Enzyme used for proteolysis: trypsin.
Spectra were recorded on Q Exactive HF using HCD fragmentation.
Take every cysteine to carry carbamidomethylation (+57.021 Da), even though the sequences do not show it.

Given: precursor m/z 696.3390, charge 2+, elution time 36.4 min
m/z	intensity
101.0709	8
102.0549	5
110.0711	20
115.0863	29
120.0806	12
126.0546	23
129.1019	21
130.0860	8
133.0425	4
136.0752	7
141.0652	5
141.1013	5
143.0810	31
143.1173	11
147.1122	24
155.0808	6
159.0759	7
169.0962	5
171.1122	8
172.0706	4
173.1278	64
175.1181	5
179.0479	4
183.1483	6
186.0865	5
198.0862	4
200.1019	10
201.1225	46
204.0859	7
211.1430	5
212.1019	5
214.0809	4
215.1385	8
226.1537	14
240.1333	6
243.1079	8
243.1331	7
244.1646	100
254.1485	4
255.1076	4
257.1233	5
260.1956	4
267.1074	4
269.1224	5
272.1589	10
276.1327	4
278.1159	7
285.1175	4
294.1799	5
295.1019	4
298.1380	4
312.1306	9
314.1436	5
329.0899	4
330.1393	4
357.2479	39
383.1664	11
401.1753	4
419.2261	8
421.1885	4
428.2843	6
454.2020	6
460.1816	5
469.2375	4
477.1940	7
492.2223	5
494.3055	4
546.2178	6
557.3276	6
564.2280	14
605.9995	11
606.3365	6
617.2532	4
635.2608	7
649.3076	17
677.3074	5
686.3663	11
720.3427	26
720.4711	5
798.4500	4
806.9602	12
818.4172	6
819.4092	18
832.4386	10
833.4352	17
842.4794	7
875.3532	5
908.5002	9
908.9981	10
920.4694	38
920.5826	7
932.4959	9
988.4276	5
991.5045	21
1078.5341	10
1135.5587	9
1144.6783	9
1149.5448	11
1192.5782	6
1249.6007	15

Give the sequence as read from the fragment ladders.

Given a precursor m/z of 696.3390 and a charge of 2+, the neutral mass equals 1390.663 Da.

Beginning at water plus a proton (19.018), read the y ions from the C-terminus:
y1 147.1122: +128.0944 = K
y2 244.1646: +97.0524 = P
y3 357.2479: +113.0833 = L/I
y4 428.2843: +71.0364 = A
y5 557.3276: +129.0433 = E
y6 686.3663: +129.0387 = E
y7 833.4352: +147.0689 = F
y8 920.4694: +87.0342 = S
y9 991.5045: +71.0351 = A
y10 1078.5341: +87.0296 = S
y11 1135.5587: +57.0246 = G
y12 1192.5782: +57.0195 = G
y13 1249.6007: +57.0225 = G
Taking the last y ion from MH+ leaves 142.07 = a mass that would fit A + A

b ladder (N-terminus first), start = proton (1.007):
b2 143.0810: +142.0737 = a mass that would fit A + A
b3 200.1019: +57.0209 = G
b4 257.1233: +57.0214 = G
b5 314.1436: +57.0203 = G
b6 401.1753: +87.0317 = S

What the steps support is <gap 142.0737>GGGSASFEEALPK; they leave the rest open. Mass does not tell L from I, so L stands for either.

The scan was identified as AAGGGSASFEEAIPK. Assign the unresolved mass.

- AA: calculated 142.074, observed 142.0737
Peptide mass: 1390.673 Da (calculated).

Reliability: 0.99
Fragment ions: 102.05 [immonium E] | 115.09 [a2] | 120.08 [immonium F] | 129.10 [y1-H2O] | 130.09 [y1-NH3] | 143.08 [b2] | 147.11 [y1] | 172.07 [internal-GGG] | 186.09 [internal-AGG] | 200.10 [b3] | 226.15 [y2-H2O] | 243.11 [internal-AGGG] | 244.16 [y2] | 257.12 [b4] | 314.14 [b5] | 357.25 [y3] | 383.17 [b6-H2O] | 401.18 [b6] | 428.28 [y4] | 454.20 [b7-H2O] | 477.19 [internal-FEEA] | 557.33 [y5] | 686.37 [y6] | 833.44 [y7] | 920.47 [y8] | 991.50 [y9] | 1078.53 [y10] | 1135.56 [y11] | 1192.58 [y12] | 1249.60 [y13]